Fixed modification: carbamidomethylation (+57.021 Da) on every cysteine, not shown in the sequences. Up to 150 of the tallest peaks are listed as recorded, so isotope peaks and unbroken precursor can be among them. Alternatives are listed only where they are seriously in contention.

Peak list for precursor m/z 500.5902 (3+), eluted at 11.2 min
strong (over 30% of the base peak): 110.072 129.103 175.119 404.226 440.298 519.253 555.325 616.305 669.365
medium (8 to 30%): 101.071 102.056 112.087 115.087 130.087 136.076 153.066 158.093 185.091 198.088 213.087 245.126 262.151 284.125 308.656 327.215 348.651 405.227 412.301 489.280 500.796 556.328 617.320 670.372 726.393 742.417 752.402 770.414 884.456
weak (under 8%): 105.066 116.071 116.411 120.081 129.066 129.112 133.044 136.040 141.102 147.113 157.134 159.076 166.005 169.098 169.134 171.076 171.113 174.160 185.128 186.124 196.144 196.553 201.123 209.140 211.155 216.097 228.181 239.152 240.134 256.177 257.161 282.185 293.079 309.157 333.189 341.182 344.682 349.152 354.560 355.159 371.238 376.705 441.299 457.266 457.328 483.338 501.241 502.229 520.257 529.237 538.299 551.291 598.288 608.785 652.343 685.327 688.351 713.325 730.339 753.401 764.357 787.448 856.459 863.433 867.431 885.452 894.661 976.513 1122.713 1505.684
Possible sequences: {"RVAIDNTNPDAASR": "99%"}
Modifications: none
Chemical formula: C60H102N22O23
Theoretical neutral mass: 1498.7488 Da
Precursor error: -0.0 ppm
Share of listed intensity explained: 64%
Neutral mass: 1498.749 Da
Fragment matches:
y4: 404.226
y6: 616.305
b5: 555.325
y1: 175.119
y5: 519.253
b6: 669.365
b4: 440.298
a4: 412.301
b3: 327.215
y6^2+: 308.656
b5 13C: 556.328
imm(R-17): 112.087
b7-18: 752.402
internal-PD: 213.087
a7: 742.417
y2: 262.151
internal-NT-18: 198.088
internal-PDA: 284.125
b8: 884.456
y1-17: 158.093
b7: 770.414
b6 13C: 670.372
y4 13C: 405.227
y2-17: 245.126
internal-PD-28: 185.091
b8-17: 867.431
b7-18 13C: 753.401
b5-17: 538.299
y3: 333.189
b6-17: 652.343
internal-VA: 171.113
a8: 856.459
b8 13C: 885.452
b7-18^2+: 376.705
internal-AI-28: 157.134
a1: 129.112
y6^2+ 13C: 309.157
y5 13C: 520.257
b2: 256.177
y5-17: 502.229
y6-18: 598.288
b2-17: 239.152
internal-AI: 185.128
y7-17: 713.325
b4 13C: 441.299
internal-PDAA: 355.159
a2: 228.181
internal-NT: 216.097
internal-AS: 159.076

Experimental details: Organism of origin: Homo sapiens. Sample details: strain: SW480; material: cells; health: colon carcinoma; treatment: KP1339; extract: cytoplasmic fraction; method: Q Exactive shotgun proteomics. Enzyme used for proteolysis: trypsin. Ion dissociation was performed by HCD.